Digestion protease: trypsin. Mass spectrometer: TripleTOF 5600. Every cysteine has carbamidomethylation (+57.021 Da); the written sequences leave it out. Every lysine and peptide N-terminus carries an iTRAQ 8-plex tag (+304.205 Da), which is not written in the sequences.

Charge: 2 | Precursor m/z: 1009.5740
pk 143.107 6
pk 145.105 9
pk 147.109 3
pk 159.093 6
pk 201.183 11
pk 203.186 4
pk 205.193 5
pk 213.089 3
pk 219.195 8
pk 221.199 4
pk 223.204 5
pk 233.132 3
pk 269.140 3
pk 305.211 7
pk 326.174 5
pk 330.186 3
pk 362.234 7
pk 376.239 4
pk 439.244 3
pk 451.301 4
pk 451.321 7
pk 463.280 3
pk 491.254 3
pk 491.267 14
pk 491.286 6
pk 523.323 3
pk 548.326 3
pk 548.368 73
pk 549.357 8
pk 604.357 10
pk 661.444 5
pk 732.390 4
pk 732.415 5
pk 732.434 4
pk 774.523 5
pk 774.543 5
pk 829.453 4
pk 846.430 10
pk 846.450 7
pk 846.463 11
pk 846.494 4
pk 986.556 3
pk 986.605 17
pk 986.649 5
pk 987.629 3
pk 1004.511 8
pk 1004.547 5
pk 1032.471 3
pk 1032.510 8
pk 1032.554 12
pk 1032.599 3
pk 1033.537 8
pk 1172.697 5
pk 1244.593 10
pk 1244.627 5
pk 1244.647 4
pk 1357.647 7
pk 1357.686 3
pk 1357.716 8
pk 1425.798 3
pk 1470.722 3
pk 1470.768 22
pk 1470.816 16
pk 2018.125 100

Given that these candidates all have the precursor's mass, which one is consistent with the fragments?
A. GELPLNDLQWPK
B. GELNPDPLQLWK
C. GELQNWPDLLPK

C
b and y ions matched to peaks: 6 for A, 4 for B and 15 for C.

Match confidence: very strong, 99%
Annotated peaks: 159.093 -> immonium W; 305.211 -> intact tag; 326.174 -> int PDL; 362.234 -> b1; 451.321 -> y1; 463.280 -> a2; 491.286 -> b2; 548.368 -> y2; 604.357 -> b3; 661.444 -> y3; 732.415 -> b4; 774.543 -> y4; 846.463 -> b5; 986.605 -> y6; 1004.547 -> a6; 1032.554 -> b6; 1172.697 -> y7; 1244.627 -> b8; 1357.716 -> b9; 1470.768 -> b10